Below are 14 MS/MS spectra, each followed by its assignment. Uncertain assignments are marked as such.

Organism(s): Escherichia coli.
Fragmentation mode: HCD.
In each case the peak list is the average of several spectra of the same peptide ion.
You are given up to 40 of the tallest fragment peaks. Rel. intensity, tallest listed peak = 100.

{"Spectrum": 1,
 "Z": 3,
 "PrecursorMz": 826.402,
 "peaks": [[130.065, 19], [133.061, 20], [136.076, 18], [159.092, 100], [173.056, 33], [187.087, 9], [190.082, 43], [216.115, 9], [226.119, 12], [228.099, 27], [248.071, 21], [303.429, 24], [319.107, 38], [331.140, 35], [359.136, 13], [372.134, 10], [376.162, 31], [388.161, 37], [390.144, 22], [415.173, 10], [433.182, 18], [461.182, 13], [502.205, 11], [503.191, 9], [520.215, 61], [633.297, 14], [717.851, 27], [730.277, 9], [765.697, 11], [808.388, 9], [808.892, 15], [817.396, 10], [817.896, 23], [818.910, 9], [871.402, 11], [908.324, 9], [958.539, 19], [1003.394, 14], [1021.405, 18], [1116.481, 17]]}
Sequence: VATVSLPRSC(+57.02)AAAGTEC(+57.02)LISGWGN, probability 90%
Order not shown by the fragments: V1-L18
Assignments: y1 133.061 | immonium W 159.092 | y2-NH3 173.056 | y2 190.082 | SC(+57.02) internal 248.071 | SC(+57.02)A internal 319.107 | SGW internal 331.140 | y3-NH3 359.136 | y3 376.162 | SGWG internal 388.161 | SC(+57.02)AA internal 390.144 | y4-H2O 415.173 | y4 433.182 | y5-H2O 502.205 | y5-NH3 503.191 | y5 520.215 | y6 633.297

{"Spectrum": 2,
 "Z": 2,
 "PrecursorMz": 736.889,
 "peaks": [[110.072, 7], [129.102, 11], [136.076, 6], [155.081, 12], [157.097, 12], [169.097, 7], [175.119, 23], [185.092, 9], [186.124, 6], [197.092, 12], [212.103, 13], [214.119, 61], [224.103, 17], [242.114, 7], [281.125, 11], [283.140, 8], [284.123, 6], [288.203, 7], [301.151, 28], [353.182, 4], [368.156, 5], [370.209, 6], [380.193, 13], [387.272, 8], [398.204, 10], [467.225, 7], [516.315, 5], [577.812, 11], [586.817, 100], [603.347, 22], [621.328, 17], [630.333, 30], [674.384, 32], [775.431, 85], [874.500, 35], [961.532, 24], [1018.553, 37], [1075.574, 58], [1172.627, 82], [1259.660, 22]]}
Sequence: VNSPGGSVTASEVIR, probability 99%
Species: Escherichia coli; Order not shown by the fragments: V1-N2
Assignments: PG internal 155.081 | SP-CO internal 157.097 | y1 175.119 | SP internal 185.092 | a2 186.124 | b2-NH3 197.092 | PGG internal 212.103 | b2 214.119 | SPG-H2O internal 224.103 | SPG internal 242.114 | b3-H2O 283.140 | b3-NH3 284.123 | y2 288.203 | b3 301.151 | a4 370.209 | b4-H2O 380.193 | y3 387.272 | b4 398.204 | y4 516.315 | y12-H2O²⁺ 577.812 | y12²⁺ 586.817 | y5 603.347 | y13-H2O²⁺ 621.328 | y13²⁺ 630.333 | y6 674.384 | y7 775.431 | y8 874.500 | y9 961.532 | y10 1018.553 | y11 1075.574 | y12 1172.627 | y13 1259.660

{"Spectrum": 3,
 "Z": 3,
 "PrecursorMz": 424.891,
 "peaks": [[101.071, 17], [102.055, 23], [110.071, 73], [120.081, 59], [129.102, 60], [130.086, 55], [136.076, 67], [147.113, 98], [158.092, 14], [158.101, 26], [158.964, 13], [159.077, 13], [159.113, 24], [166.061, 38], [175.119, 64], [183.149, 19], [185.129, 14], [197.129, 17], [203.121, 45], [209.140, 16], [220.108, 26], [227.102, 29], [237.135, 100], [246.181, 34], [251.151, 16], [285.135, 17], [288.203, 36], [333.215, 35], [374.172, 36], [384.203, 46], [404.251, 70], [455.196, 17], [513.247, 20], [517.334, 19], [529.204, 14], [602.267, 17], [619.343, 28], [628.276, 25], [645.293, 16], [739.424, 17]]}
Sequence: VHFEDQLASVK, probability 99%
Species: Escherichia coli; Order not shown by the fragments: V1-H2
Assignments: immonium Q 101.071 | immonium E 102.055 | immonium H 110.071 | immonium F 120.081 | y1-H2O 129.102 | y1-NH3 130.086 | y1 147.113 | AS internal 159.077 | LA internal 185.129 | a2 209.140 | b2 237.135 | y2 246.181 | HF internal 285.135 | y3 333.215 | b3 384.203 | y4 404.251 | b4 513.247 | y5 517.334 | HFED internal 529.204 | b5 628.276

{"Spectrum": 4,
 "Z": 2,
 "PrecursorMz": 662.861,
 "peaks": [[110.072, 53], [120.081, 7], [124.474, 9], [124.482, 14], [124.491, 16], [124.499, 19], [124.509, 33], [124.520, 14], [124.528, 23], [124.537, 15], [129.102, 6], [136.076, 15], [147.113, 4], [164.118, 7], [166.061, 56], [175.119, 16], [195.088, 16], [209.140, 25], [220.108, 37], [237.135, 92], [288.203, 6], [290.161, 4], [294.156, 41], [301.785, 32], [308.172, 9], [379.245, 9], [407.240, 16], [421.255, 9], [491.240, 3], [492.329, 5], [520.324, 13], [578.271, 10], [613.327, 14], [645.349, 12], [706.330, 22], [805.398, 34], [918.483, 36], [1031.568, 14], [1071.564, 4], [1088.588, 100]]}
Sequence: VHGLLVQSMANR, probability 99%
Species: Escherichia coli; Order not shown by the fragments: M9-N11
Assignments: immonium H 110.072 | y1 175.119 | HG internal 195.088 | a2 209.140 | b2 237.135 | b3 294.156 | HGL internal 308.172 | a4 379.245 | b4 407.240 | HGLL internal 421.255 | y4 491.240 | a5 492.329 | b5 520.324 | y5 578.271 | y11²⁺ 613.327 | y6 706.330 | y7 805.398 | y8 918.483 | y9 1031.568 | y10-NH3 1071.564 | y10 1088.588

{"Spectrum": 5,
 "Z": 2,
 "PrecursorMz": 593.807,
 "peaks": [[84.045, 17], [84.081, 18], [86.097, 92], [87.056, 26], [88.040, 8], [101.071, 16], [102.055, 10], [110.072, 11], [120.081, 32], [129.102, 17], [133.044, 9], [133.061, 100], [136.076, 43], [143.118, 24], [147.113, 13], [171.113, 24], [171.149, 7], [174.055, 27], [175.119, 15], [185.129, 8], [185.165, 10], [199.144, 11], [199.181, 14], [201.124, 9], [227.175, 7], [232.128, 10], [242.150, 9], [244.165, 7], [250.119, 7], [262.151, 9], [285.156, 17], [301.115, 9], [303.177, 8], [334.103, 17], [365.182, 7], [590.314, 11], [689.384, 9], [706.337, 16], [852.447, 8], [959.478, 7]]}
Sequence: VANLGSLGDQVN, probability 90%
Species: Escherichia coli; Order not shown by the fragments: V1-A2, L4-Q10
Assignments: immonium Q-NH3 84.045 | immonium L/I 86.097 | immonium N 87.056 | immonium D 88.040 | immonium Q 101.071 | y1 133.061 | a2 143.118 | b2 171.113 | y2 232.128 | b3 285.156 | GDQ internal 301.115

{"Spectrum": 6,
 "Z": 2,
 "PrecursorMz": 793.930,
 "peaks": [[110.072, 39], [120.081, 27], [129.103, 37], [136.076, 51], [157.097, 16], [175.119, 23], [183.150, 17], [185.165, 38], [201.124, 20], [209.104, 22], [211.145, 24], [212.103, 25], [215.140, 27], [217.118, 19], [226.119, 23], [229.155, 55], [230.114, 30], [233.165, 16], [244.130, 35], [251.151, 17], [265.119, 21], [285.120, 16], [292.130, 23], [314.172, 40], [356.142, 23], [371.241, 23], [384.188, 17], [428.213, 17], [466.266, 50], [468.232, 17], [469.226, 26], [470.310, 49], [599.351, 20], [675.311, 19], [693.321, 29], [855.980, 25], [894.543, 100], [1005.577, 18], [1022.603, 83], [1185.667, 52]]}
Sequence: VGGSTYQVPVEVRPV, probability 99%
Species: Escherichia coli; Order not shown by the fragments: V1-G2, G3-T5, V8-V10, P14-V15
Assignments: a2 129.103 | immonium Y 136.076 | b2 157.097 | y2 215.140 | TY internal 265.119 | YQ internal 292.130 | y3 371.241 | b5-H2O 384.188 | y4 470.310 | y5 599.351 | b7-H2O 675.311 | b7 693.321 | y8 894.543 | y9-NH3 1005.577 | y9 1022.603 | y10 1185.667

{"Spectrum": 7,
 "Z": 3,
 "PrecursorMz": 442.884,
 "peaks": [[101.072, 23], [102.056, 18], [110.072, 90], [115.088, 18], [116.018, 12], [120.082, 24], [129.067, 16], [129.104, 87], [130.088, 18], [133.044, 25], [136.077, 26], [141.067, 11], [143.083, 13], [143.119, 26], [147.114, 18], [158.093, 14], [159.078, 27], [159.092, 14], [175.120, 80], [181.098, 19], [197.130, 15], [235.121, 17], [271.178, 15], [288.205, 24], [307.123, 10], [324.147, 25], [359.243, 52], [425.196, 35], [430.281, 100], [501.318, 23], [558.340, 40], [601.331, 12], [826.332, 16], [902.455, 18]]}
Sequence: TWHPSC(+57.02)GAAALR, probability 99%
Species: Escherichia coli; Order not shown by the fragments: T1-H3, P4-C6
Assignments: GA-CO internal 101.072 | immonium H 110.072 | AA-CO internal 115.088 | GA internal 129.067 | immonium C(cam) 133.044 | AA internal 143.083 | y1-NH3 158.093 | immonium W 159.092 | y1 175.120 | HP internal 235.121 | y2-NH3 271.178 | y2 288.205 | WH internal 324.147 | y3 359.243 | b3 425.196 | y4 430.281 | y5 501.318 | y6 558.340 | b7 826.332 | y9 902.455

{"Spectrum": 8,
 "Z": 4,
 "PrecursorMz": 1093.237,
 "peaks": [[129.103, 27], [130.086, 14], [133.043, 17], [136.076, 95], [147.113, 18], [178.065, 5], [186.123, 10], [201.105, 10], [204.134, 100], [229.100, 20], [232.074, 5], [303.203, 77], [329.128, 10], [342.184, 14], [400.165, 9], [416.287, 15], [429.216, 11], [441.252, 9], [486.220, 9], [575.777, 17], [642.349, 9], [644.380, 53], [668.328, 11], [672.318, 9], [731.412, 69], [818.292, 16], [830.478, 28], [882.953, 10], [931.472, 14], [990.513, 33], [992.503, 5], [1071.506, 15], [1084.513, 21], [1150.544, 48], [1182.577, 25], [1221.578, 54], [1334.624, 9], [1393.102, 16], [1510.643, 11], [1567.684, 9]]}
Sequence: VSIDTSSLQYENDDLM(+15.99)RPDFN(+0.98)NDDYAIAC(+57.02)C(+57.02)VSPMIVGK, probability 35% or VSIDTSSLQYENDDLM(+15.99)RPDFNN(+0.98)DDYAIAC(+57.02)C(+57.02)VSPMIVGK, probability 35% or VSIDTSSLQYEN(+0.98)DDLM(+15.99)RPDFNNDDYAIAC(+57.02)C(+57.02)VSPMIVGK, probability 20%
Positional isomers that this scan does not fully resolve.
Species: Escherichia coli
Assignments (best match): y1-H2O 129.103 | y1-NH3 130.086 | immonium C(cam) 133.043 | immonium Y 136.076 | y1 147.113 | y2-H2O 186.123 | PM-CO internal 201.105 | y2 204.134 | PM internal 229.100 | AC(+57.02) internal 232.074 | y3 303.203 | PMI internal 342.184 | y4 416.287 | SPMI internal 429.216 | PMIV internal 441.252 | y10²⁺ 575.777 | y6 644.380 | b7-H2O 672.318 | y7 731.412 | y8 830.478 | b9 931.472 | y9 990.513 | y10 1150.544 | y11 1221.578 | b14 1567.684

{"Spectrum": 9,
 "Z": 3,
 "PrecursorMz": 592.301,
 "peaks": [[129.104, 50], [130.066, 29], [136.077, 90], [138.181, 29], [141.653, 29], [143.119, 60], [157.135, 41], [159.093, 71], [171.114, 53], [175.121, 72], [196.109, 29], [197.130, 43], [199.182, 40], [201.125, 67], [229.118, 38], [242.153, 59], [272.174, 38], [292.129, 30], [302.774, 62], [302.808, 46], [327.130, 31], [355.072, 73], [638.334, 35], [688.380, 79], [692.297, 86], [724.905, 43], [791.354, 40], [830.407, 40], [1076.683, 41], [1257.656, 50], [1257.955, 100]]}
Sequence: VAALMAQWLVNGWC(+57.02)R, probability 90%
Species: Escherichia coli; Order not shown by the fragments: V1-A2, L4-L9, N11-C14
Assignments: a2 143.119 | immonium W 159.093 | b2 171.114 | y1 175.121 | b3 242.153 | y5 692.297 | y6 791.354

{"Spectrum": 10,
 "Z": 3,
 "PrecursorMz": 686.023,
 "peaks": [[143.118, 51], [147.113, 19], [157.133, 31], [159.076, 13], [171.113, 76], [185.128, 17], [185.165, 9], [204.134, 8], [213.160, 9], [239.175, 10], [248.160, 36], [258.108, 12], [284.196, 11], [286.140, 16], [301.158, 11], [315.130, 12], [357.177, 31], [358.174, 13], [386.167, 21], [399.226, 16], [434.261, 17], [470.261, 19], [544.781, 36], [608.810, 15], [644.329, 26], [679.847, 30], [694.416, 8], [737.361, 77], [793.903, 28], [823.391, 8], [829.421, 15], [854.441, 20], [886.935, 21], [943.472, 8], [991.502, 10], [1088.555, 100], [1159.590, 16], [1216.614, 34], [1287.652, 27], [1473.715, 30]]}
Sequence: VAIDAIN(+0.98)AAGAPHC(+57.02)FLSVTK, probability 99%
Species: Escherichia coli; Order not shown by the fragments: V1-A2, F15-L16, S17-V18
Assignments: a2 143.118 | y1 147.113 | AI-CO internal 157.133 | b2 171.113 | AI internal 185.128 | y2 248.160 | N(+0.98)AA internal 258.108 | b3 284.196 | N(+0.98)AAG internal 315.130 | b4 399.226 | y4 434.261 | b5 470.261 | y9²⁺ 544.781 | y11²⁺ 608.810 | y12²⁺ 644.329 | y13²⁺ 679.847 | y6 694.416 | y14²⁺ 737.361 | y15²⁺ 793.903 | y16²⁺ 829.421 | y7 854.441 | y17²⁺ 886.935 | y18²⁺ 943.472 | y8 991.502 | y9 1088.555 | y10 1159.590 | y11 1216.614 | y12 1287.652 | y14 1473.715

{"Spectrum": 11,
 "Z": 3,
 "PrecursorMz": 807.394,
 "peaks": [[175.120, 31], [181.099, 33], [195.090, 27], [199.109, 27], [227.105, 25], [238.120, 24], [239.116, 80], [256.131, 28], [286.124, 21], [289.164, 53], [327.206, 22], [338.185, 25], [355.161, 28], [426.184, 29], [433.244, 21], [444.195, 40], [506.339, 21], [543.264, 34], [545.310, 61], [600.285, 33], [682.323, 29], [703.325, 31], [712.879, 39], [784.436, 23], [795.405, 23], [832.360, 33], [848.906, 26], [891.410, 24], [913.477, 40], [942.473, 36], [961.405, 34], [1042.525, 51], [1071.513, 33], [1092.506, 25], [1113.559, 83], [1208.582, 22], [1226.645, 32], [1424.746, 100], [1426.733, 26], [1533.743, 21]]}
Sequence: VPLPVVAQTAPEQ(+0.98)QEENNADNR, probability 35% or VPLPVVAQ(+0.98)TAPEQQEENNADNR, probability 30% or VPLPVVAQTAPEQQ(+0.98)EENNADNR, probability 25%
Positional isomers that this scan does not fully resolve.
Species: Escherichia coli
Assignments (best match): y1 175.120 | y4²⁺ 238.120 | y2 289.164 | b5 506.339 | y7 832.360 | y8 961.405

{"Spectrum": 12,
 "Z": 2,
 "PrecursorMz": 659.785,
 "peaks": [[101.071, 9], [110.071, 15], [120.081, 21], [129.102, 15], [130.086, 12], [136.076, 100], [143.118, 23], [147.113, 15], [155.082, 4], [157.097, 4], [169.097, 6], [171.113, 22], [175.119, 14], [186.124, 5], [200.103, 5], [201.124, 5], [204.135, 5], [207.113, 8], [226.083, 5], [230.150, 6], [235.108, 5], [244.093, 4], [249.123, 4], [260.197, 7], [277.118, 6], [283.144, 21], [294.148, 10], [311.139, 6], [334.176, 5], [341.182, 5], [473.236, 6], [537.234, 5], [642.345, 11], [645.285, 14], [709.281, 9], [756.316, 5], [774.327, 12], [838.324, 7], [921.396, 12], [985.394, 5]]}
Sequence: VAYFEGDNEM(+15.99)K, probability 99%
Species: Escherichia coli; Order not shown by the fragments: V1-A2, G6-D7, N8-E9
Assignments: immonium F 120.081 | y1-H2O 129.102 | y1-NH3 130.086 | immonium Y 136.076 | a2 143.118 | y1 147.113 | b2 171.113 | AY-CO internal 207.113 | NE-H2O internal 226.083 | y2-CH4SO 230.150 | AY internal 235.108 | NE internal 244.093 | y2-NH3 277.118 | YF-CO internal 283.144 | y2 294.148 | YF internal 311.139 | b3 334.176 | y4-CH4SO 473.236 | y4 537.234 | y6-CH4SO 645.285 | y6 709.281 | y7-CH4SO 774.327 | y7 838.324 | y8-CH4SO 921.396 | y8 985.394

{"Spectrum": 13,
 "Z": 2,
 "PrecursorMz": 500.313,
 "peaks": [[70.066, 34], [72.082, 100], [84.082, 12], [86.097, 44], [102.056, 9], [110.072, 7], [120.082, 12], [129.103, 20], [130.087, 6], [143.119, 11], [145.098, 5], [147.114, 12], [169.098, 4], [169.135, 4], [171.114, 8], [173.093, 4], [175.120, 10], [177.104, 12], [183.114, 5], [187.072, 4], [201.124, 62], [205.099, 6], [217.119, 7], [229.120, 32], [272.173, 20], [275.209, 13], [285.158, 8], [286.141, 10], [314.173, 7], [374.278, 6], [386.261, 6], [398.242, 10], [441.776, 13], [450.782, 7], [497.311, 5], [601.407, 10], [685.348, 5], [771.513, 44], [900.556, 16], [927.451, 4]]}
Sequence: VEGINLVKK, probability 99%
Species: Escherichia coli; Order not shown by the fragments: N5-L6
Assignments: immonium V 72.082 | immonium K-NH3 84.082 | immonium L/I 86.097 | immonium E 102.056 | y1-H2O 129.103 | y1-NH3 130.087 | GI-CO internal 143.119 | y1 147.114 | GI internal 171.114 | EG internal 187.072 | a2 201.124 | b2 229.120 | y2 275.209 | GIN internal 285.158 | b3 286.141 | y3 374.278 | y7²⁺ 386.261 | GINL internal 398.242 | y8-H2O²⁺ 441.776 | y8²⁺ 450.782 | y5 601.407 | y7 771.513 | y8 900.556

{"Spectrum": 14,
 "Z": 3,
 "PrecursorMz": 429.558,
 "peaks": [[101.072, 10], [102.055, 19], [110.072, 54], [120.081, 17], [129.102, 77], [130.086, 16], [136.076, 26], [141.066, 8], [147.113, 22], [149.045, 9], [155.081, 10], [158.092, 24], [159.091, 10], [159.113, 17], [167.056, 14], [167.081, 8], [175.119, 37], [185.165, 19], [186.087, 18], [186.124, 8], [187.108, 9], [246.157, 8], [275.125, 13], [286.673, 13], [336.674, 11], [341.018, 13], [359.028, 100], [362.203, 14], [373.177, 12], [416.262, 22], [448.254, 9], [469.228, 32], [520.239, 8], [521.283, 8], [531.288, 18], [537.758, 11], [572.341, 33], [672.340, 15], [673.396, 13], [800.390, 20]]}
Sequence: VLHHGPDN(+0.98)AAVR, probability 99%
Species: Escherichia coli; Order not shown by the fragments: V1-L2, G5-D7, A9-V11
Assignments: immonium H 110.072 | y1-NH3 158.092 | y1 175.119 | a2 185.165 | y4 416.262 | y9²⁺ 469.228 | y5 531.288 | y10²⁺ 537.758 | y8 800.390